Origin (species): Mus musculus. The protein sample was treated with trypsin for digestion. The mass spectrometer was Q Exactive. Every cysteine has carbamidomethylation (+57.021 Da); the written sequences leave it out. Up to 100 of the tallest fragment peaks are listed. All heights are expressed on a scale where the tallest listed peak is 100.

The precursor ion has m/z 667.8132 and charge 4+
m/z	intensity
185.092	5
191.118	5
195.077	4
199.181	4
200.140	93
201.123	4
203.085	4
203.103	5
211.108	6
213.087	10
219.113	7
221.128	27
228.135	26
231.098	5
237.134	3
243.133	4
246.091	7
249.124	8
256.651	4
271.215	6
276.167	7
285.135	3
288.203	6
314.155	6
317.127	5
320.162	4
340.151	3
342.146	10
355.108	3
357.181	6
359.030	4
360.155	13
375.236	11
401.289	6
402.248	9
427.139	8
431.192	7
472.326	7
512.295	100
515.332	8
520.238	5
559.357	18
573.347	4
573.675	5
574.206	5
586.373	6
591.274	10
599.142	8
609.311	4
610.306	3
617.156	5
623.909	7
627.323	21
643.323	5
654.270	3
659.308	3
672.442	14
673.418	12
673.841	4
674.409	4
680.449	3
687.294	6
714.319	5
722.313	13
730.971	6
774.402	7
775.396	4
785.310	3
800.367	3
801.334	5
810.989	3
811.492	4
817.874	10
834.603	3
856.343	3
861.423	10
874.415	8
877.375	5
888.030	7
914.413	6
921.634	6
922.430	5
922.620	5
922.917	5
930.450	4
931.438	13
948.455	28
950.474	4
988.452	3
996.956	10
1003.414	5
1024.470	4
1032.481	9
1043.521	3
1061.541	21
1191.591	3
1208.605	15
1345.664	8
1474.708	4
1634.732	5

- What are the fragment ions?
  y_2 +TR 276.167
y_3 +V 375.236
y_4 +H 512.295
y_4(2+) 256.651
y_5 +N[+0.9840] 627.323
y_7 +SF 861.423
y_8 +S 948.455
y_9 +L 1061.541
y_10 +F 1208.605
y_11 +H 1345.664
y_12 +E 1474.708
y_13 +C 1634.732
y_13(2+) 817.874
y_14(2+) +I 874.415
y_15(2+) +N 931.438
y_16(2+) +M 996.956
y_17(2+) +A 1032.481
b_2 +NI 228.135
b_3 +E 357.181
y_5-H2O 609.311
y_8-H2O 930.450
y_9-H2O 1043.521
y_10-NH3 1191.591
y_15-H2O(2+) 922.430
y_15-NH3(2+) 922.917
y_16-NH3(2+) 988.452
b_2-NH3 211.108
b_3-NH3 340.151
b_6-NH3 659.308
b_12-NH3(2+) 722.313
a_2 200.140
int(FA-CO) 191.118
int(LS) 201.123
int(AM) 203.085
int(ET-CO) 203.103
int(ET-H2O) 213.087
int(FA) 219.113
int(TF-CO) 221.128
int(ET) 231.098
int(HV) 237.134
int(IE) 243.133
int(MN) 246.091
int(TF) 249.124
int(HF) 285.135
int(AMN) 317.127
int(TFA) 320.162
int(CEH) 427.139
int(CEHF) 574.206

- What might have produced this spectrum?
  NIETFAMNICEHFLSSFN[+0.9840]HVTR
Reliability: 99%

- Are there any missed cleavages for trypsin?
  No.